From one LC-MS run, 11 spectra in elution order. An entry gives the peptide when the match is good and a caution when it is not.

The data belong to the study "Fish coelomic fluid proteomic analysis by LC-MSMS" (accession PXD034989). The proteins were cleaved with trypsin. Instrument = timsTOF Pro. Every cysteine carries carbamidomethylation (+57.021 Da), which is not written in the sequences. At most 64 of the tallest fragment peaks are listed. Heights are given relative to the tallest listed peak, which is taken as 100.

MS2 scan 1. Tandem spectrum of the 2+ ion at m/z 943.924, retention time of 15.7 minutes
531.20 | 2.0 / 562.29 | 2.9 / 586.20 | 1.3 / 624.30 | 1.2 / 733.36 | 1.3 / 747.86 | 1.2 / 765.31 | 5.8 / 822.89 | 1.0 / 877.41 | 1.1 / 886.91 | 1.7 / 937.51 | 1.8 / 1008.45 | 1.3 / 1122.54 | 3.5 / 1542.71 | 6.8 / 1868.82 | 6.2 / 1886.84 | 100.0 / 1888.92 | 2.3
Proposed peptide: DQTPVTHTLEPHHCSQ (uncertain)
Assigned peaks: {"531.20": "y_4", "765.31": "y_6", "1542.71": "y_13", "1122.54": "b_10", "877.41": "y_15-H2O^2+", "624.30": "b_6-H2O", "1886.84": "prec"}

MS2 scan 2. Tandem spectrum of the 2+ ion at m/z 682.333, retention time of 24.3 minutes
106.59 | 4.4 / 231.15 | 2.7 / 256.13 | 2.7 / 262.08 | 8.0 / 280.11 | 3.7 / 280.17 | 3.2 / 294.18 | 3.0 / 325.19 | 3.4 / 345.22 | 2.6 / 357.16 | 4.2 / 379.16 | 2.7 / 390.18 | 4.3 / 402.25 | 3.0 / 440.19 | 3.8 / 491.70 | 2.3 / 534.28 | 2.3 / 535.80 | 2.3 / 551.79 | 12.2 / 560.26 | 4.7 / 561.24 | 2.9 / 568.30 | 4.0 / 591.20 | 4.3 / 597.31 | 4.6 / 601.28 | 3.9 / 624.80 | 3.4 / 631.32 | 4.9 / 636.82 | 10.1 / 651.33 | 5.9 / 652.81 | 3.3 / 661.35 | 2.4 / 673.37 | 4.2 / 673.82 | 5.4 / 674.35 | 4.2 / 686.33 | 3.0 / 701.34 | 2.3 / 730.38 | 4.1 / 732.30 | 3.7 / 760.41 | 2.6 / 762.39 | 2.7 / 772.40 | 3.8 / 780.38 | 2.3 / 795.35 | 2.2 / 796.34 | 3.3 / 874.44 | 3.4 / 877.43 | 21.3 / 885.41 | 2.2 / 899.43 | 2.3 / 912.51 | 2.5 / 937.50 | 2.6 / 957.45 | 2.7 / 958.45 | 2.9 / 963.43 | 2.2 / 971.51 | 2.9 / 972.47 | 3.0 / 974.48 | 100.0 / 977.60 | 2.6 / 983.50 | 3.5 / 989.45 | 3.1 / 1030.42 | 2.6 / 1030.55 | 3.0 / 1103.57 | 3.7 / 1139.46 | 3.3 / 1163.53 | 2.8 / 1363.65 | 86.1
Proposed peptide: CTKPPCFAGVAR (secure)
Assigned peaks: {"345.22": "y_3", "780.38": "y_7", "877.43": "y_8", "974.48": "y_9", "551.79": "y_10^2+", "262.08": "b_2", "390.18": "b_3", "957.45": "y_9-NH3", "673.82": "prec-NH3^2+", "1363.65": "prec", "958.45": "y_9-NH3 M+1"}

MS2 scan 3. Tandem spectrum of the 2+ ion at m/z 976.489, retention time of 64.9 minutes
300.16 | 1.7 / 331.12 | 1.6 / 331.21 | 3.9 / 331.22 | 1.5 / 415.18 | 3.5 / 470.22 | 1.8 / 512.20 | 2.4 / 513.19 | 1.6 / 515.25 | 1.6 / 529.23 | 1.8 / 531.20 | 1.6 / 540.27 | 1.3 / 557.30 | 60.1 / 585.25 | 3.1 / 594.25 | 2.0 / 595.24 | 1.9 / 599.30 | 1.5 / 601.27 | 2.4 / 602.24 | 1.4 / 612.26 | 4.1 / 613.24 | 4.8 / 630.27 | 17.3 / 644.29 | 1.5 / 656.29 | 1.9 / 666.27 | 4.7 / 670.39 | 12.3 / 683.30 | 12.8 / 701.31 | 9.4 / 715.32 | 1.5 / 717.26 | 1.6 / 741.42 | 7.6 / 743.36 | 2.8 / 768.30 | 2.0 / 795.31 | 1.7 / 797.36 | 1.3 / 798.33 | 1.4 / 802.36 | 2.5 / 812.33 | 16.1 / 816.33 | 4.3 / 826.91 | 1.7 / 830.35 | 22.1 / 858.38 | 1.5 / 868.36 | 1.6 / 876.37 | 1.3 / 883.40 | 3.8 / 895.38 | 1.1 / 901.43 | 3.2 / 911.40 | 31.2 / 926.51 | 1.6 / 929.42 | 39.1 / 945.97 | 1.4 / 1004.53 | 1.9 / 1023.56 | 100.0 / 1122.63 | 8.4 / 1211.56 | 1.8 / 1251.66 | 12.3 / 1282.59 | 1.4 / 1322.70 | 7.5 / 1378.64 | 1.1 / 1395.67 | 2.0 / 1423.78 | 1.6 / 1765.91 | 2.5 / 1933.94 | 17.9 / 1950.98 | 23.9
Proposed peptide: DALDNTAEVPNAALPEGVR (secure)
Assigned peaks: {"331.21": "y_3", "557.30": "y_5", "670.39": "y_6", "741.42": "y_7", "926.51": "y_9", "1023.56": "y_10", "1122.63": "y_11", "1251.66": "y_12", "1322.70": "y_13", "1423.78": "y_14", "826.91": "y_16^2+", "1765.91": "y_17", "300.16": "b_3", "415.18": "b_4", "529.23": "b_5", "630.27": "b_6", "701.31": "b_7", "830.35": "b_8", "929.42": "b_9", "1211.56": "b_12", "1282.59": "b_13", "1395.67": "b_14", "512.20": "b_5-NH3", "612.26": "b_6-H2O", "613.24": "b_6-NH3", "683.30": "b_7-H2O", "812.33": "b_8-H2O", "911.40": "b_9-H2O", "1378.64": "b_14-NH3", "802.36": "a_8", "901.43": "a_9", "331.12": "DNT internal"}

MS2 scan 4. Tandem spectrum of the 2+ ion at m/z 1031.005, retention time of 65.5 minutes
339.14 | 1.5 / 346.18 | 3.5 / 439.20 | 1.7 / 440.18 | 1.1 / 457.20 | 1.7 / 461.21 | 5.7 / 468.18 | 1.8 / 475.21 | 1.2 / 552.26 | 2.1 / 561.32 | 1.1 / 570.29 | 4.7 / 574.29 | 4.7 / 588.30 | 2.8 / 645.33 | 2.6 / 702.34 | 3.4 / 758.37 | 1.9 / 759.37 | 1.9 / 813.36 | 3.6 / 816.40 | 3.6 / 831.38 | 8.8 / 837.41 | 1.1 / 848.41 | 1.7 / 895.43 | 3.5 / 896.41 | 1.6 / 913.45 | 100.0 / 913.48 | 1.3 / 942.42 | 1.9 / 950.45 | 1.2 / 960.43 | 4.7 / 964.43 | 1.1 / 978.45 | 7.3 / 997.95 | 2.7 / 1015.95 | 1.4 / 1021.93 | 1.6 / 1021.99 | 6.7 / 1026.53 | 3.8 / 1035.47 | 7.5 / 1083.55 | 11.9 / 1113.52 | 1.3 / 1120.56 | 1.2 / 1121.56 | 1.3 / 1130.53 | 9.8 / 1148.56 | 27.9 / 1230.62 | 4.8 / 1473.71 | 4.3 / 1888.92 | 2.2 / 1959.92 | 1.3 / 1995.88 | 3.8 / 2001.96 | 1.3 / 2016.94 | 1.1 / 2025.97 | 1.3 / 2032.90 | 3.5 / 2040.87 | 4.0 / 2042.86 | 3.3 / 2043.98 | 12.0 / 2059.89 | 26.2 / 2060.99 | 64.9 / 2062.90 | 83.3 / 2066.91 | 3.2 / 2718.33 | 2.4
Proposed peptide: ATQSSLNEFGIPGNAIDGNR (secure)
Assigned peaks: {"346.18": "y_3", "461.21": "y_4", "574.29": "y_5", "645.33": "y_6", "759.37": "y_7", "816.40": "y_8", "913.45": "y_9", "1026.53": "y_10", "1083.55": "y_11", "1230.62": "y_12", "1473.71": "y_14", "837.41": "y_16^2+", "1888.92": "y_18", "475.21": "b_5", "588.30": "b_6", "702.34": "b_7", "831.38": "b_8", "978.45": "b_9", "1035.47": "b_10", "1148.56": "b_11", "895.43": "y_9-H2O", "896.41": "y_9-NH3", "457.20": "b_5-H2O", "570.29": "b_6-H2O", "813.36": "b_8-H2O", "1130.53": "b_11-H2O", "950.45": "a_9", "1120.56": "a_11", "1021.99": "prec-H2O^2+", "2060.99": "prec", "1121.56": "a_11 M+1"}

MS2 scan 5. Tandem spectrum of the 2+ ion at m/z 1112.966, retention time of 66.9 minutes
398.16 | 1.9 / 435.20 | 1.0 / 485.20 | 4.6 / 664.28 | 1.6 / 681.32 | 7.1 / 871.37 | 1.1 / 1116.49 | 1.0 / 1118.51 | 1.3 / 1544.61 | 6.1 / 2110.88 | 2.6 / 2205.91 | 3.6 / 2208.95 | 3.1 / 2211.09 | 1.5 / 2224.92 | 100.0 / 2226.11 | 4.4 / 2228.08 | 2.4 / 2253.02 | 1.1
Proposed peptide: NPDASPVPWCYTTDADMER (probable)
Assigned peaks: {"435.20": "y_3", "1544.61": "y_12", "2110.88": "y_18", "398.16": "b_4", "485.20": "b_5", "681.32": "b_7", "664.28": "b_7-NH3", "2224.92": "prec"}

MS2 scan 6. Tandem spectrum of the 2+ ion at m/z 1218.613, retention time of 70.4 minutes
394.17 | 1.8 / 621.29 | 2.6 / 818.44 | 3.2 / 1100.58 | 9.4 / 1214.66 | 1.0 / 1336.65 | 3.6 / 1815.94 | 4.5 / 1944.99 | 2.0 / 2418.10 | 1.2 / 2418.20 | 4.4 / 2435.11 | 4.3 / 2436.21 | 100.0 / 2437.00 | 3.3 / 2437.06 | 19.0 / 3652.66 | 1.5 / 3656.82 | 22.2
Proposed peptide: YELSQPASM[Oxidation]TVLPGQPLTISCK (uncertain)
Assigned peaks: {"394.17": "y_3", "818.44": "y_7", "1100.58": "y_10", "1815.94": "y_17", "621.29": "b_5", "1336.65": "b_12", "2436.21": "prec"}

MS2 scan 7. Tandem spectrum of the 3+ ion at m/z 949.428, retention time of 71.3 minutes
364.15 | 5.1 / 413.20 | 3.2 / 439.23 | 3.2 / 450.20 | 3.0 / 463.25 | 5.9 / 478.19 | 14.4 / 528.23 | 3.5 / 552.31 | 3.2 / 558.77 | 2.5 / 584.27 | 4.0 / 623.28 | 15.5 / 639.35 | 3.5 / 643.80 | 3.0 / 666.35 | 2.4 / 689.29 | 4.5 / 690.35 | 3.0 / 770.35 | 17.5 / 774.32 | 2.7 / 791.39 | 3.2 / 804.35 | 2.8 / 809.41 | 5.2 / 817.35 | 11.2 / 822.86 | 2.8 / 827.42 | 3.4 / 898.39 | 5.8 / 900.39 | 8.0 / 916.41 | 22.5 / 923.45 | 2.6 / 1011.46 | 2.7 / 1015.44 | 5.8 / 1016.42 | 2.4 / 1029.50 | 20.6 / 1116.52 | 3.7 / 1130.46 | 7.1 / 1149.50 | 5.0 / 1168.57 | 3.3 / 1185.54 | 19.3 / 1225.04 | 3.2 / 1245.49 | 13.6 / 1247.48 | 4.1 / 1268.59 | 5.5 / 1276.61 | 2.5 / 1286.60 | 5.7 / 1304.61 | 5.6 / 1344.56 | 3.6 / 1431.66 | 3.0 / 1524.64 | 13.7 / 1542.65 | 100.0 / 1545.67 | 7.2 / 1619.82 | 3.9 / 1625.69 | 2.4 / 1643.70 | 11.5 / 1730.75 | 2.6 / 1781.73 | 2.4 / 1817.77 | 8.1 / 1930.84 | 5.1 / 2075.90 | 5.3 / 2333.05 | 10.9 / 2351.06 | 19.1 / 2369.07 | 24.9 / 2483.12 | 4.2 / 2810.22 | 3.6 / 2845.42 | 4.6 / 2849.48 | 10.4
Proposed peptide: AEYNPGGQVLSSTPTVDDNMFCTGASK (secure)
Assigned peaks: {"463.25": "y_5", "623.28": "y_6", "770.35": "y_7", "1015.44": "y_9", "1130.46": "y_10", "1245.49": "y_11", "1344.56": "y_12", "1542.65": "y_14", "1643.70": "y_15", "1817.77": "y_17", "1930.84": "y_18", "2369.07": "y_23", "2483.12": "y_24", "364.15": "b_3", "478.19": "b_4", "689.29": "b_7", "817.35": "b_8", "916.41": "b_9", "1029.50": "b_10", "1116.52": "b_11", "1304.61": "b_13", "1524.64": "y_14-H2O", "1625.69": "y_15-H2O", "900.39": "y_17-H2O^2+", "2351.06": "y_23-H2O", "1185.54": "b_12-H2O", "1286.60": "b_13-H2O", "450.20": "a_4", "1276.61": "a_13", "413.20": "PTVD internal", "439.23": "PGGQV internal", "528.23": "PTVDD internal", "552.31": "PGGQVL internal"}

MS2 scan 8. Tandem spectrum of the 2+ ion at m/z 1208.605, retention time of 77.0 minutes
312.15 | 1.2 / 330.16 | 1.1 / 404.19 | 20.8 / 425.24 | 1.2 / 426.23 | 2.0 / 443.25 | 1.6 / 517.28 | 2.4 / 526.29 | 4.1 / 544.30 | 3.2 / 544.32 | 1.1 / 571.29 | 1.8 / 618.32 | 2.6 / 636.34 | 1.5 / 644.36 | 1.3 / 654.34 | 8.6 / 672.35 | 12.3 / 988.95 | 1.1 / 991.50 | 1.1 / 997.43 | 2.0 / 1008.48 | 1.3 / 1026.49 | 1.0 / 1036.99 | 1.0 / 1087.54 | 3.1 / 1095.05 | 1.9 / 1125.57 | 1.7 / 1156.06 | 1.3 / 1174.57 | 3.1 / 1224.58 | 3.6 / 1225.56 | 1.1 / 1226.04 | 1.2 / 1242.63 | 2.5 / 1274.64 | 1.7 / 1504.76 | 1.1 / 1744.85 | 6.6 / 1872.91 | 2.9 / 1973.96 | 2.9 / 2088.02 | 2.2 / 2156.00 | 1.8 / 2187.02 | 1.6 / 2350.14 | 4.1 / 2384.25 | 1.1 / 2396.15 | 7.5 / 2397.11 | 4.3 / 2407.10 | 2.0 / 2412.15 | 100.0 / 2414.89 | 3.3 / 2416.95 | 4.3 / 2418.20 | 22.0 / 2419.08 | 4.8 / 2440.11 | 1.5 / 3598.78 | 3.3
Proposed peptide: DITLTQPGSMVVSPGESVTIPCK (probable)
Assigned peaks: {"404.19": "y_3", "517.28": "y_4", "618.32": "y_5", "1087.54": "y_10", "1174.57": "y_11", "1744.85": "y_17", "1872.91": "y_18", "1973.96": "y_19", "330.16": "b_3", "443.25": "b_4", "544.30": "b_5", "672.35": "b_6", "1242.63": "b_12", "312.15": "b_3-H2O", "425.24": "b_4-H2O", "526.29": "b_5-H2O", "654.34": "b_6-H2O", "1026.49": "b_10-H2O", "1125.57": "b_11-H2O", "644.36": "a_6", "571.29": "PGSMVV internal"}

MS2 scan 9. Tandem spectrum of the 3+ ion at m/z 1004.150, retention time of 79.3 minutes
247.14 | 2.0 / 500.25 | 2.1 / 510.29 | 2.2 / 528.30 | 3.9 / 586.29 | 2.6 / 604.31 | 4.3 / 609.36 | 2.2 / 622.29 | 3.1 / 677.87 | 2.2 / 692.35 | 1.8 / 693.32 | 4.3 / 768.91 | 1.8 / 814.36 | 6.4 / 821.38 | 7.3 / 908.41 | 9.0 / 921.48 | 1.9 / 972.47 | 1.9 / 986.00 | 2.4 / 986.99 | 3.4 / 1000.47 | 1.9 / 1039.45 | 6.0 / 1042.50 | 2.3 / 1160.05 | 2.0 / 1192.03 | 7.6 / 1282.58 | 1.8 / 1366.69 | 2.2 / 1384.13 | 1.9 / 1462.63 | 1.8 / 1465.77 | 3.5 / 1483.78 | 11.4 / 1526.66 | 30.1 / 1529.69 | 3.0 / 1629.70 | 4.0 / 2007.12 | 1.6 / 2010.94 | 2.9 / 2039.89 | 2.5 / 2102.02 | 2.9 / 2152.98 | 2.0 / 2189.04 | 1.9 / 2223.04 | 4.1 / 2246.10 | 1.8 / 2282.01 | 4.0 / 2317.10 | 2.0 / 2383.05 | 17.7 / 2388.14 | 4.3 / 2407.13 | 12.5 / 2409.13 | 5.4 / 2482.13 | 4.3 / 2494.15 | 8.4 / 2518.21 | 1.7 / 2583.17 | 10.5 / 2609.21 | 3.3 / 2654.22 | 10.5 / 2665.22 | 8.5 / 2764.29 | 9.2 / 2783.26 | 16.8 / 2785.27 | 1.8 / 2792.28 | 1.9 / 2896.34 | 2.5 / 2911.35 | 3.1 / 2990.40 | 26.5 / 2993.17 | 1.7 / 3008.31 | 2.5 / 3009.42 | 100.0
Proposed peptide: VFVGNSPSPLEFYNNDLHSYVVANDGR (uncertain)
Assigned peaks: {"2223.04": "y_19", "2407.13": "y_21", "2494.15": "y_22", "2665.22": "y_24", "2764.29": "y_25", "2911.35": "y_26", "247.14": "b_2", "604.31": "b_6", "500.25": "b_5-NH3"}

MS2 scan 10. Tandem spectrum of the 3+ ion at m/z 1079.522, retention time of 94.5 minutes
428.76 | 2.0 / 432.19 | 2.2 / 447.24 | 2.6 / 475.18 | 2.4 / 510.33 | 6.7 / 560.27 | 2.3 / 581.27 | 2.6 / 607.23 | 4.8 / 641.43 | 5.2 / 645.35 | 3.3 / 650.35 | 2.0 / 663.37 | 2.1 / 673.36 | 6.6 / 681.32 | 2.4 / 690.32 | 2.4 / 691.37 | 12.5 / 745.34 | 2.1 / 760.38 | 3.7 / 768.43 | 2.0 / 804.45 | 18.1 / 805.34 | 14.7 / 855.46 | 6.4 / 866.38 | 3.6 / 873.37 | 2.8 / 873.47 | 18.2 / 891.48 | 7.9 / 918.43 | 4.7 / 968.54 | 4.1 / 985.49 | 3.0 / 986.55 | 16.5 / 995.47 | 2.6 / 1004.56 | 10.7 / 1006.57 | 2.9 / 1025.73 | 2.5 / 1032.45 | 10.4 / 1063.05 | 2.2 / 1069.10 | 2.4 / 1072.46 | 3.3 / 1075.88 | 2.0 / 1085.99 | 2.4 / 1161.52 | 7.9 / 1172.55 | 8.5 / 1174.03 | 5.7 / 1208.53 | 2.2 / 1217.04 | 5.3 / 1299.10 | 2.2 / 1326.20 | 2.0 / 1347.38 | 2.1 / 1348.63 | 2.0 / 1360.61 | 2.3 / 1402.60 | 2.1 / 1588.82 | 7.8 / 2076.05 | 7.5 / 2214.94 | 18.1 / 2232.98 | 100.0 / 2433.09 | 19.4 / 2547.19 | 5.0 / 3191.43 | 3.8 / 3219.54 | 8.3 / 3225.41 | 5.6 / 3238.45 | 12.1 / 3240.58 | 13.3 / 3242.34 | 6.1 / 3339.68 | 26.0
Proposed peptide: LTLSEFISLPM[Oxidation]GTVENQQAQDIDDDWVR (probable)
Assigned peaks: {"690.32": "y_5", "805.34": "y_6", "918.43": "y_7", "1161.52": "y_9", "581.27": "y_9^2+", "1360.61": "y_11", "866.38": "y_14^2+", "2232.98": "y_19", "2433.09": "y_21", "1217.04": "y_21^2+", "691.37": "b_6", "804.45": "b_7", "891.48": "b_8", "1004.56": "b_9", "2076.05": "b_19", "2547.19": "b_23", "2214.94": "y_19-H2O", "1208.53": "y_21-NH3^2+", "673.36": "b_6-H2O", "873.47": "b_8-H2O", "986.55": "b_9-H2O", "663.37": "a_6"}

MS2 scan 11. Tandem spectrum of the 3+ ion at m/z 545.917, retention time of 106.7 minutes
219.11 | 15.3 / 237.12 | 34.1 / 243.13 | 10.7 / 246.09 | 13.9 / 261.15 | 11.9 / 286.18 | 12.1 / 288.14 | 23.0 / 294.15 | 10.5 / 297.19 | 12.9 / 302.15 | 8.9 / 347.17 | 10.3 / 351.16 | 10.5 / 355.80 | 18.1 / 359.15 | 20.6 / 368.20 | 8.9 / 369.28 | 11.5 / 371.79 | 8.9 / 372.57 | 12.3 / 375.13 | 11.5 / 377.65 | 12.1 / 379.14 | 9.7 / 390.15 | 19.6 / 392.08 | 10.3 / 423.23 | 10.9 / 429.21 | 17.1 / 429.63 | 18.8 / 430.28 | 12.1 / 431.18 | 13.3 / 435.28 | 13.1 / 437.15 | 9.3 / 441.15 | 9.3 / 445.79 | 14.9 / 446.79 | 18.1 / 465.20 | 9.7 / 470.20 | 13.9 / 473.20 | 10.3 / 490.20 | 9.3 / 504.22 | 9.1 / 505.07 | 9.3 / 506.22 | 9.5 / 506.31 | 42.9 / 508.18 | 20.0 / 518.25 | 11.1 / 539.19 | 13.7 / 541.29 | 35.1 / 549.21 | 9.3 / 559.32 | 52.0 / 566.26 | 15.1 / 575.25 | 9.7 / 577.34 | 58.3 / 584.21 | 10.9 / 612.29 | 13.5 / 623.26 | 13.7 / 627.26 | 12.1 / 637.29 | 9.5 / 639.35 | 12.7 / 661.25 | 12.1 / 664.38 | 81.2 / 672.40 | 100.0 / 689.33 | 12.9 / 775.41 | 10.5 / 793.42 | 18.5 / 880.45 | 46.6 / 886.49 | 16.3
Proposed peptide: ACFEFTSESAAFIR (secure)
Assigned peaks: {"435.28": "y_3", "506.31": "y_4", "577.34": "y_5", "664.38": "y_6", "793.42": "y_7", "880.45": "y_8", "379.14": "b_3", "508.18": "b_4", "775.41": "y_7-H2O", "359.15": "ESAA internal", "437.15": "CFE internal", "584.21": "CFEF internal"}